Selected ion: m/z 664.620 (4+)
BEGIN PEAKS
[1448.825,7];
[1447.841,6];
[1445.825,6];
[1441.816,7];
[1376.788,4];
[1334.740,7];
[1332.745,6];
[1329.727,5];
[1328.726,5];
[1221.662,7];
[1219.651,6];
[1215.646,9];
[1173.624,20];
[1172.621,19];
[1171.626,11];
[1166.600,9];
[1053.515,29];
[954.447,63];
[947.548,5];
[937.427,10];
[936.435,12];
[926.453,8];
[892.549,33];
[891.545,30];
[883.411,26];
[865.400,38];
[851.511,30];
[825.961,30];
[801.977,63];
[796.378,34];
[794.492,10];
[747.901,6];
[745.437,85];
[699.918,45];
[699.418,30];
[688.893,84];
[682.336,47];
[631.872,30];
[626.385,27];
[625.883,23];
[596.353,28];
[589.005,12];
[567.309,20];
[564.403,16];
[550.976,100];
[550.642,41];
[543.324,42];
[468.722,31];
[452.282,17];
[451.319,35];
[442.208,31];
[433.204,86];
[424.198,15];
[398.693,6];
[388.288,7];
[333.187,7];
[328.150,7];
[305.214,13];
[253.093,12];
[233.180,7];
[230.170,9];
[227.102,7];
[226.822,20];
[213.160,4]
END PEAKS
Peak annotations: [(333.187, "y3"), (543.324, "y5"), (596.353, "y8^2"), (631.872, "y9^2"), (1376.788, "y10"), (688.893, "y10^2"), (745.437, "y11^2"), (801.977, "y12^2"), (851.511, "y13^2"), (452.282, "b1"), (567.309, "b2"), (682.336, "b3"), (796.378, "b4"), (883.411, "b5"), (954.447, "b6"), (1053.515, "b7"), (1166.600, "b8"), (865.400, "b5-H2O"), (936.435, "b6-H2O"), (937.427, "b6-NH3"), (926.453, "a6"), (213.160, "internal-VL"), (227.102, "internal-EP"), (305.214, "cleaved tag")]
Best candidate: (tmtpro)-FDDNSAVLINASK(tmtpro)EPIGTR (prob. 0.99)
PTMs: a TMTpro tag on the N-terminus and a TMTpro tag on K13; Formula: C104[13C]14H193N27[15N]4O37; Calculated monoisotopic mass: 2654.4525 Da; Intensity explained: 47%; Backbone bonds with an ion: 13 of 18; Source protein: Large ribosomal subunit protein uL14 (rplN, Q6MJ24); Location: 79-97; Order not fixed by the main ion series: S12-E14, P15-I16, G17-R19

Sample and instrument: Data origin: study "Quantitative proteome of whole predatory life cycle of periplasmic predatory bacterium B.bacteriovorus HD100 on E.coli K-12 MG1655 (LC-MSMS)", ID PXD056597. Derived from Bdellovibrio bacteriovorus HD100. Experimental condition: strain: HD100 and K-12 MG1655; material: cell pellet; genotype: wild type; medium: Ca/HEPES buffer. Protein cleavage by trypsin. Which instrument? Orbitrap Fusion Lumos.